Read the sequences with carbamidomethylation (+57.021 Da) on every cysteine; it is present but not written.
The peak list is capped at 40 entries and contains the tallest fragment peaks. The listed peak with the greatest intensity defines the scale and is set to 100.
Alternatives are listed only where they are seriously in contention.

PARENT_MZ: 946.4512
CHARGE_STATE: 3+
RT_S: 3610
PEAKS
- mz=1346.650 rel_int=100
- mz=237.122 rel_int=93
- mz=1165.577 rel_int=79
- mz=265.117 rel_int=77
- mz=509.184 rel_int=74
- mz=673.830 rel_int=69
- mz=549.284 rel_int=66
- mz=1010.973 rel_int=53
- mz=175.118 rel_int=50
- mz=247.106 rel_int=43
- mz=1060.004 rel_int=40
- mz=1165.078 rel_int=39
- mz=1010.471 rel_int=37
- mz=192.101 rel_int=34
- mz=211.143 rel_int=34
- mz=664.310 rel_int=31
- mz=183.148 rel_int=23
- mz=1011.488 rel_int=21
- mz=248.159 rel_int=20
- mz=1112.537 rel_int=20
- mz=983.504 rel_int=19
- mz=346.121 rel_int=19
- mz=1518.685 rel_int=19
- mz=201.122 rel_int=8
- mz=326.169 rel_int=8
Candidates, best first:
1. YTEDPIVSSDIVGDPHTSIFDATETK, 90%
Chemical formula: C124H189N29O47; Monoisotopic mass: 2836.3291 Da; Matched intensity: 90%; Bonds covered: 11 of 25; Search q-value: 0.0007; Neutral mass: 2836.332 Da
Peaks accounted for: 183.148 -> PI-CO internal | 201.122 -> SI internal | 211.143 -> PI internal | 237.122 -> a2+ | 247.106 -> b2-H2O+ | 248.159 -> y2+ | 265.117 -> b2+ | 326.169 -> DPI internal | 346.121 -> TED internal | 509.184 -> b4+ | 549.284 -> y5+ | 664.310 -> y6+ | 673.830 -> y12++ | 1010.471 -> y19++ | 1010.973 -> y19++ iso1 | 1011.488 -> y9+ | 1060.004 -> y20++ | 1112.537 -> y10+ | 1165.078 -> y22++ | 1165.577 -> y22++ iso1 | 1346.650 -> y12+ | 1518.685 -> y14+

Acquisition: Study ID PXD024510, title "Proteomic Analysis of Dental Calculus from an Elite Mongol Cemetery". The protease here was trypsin. Spectra from Q Exactive.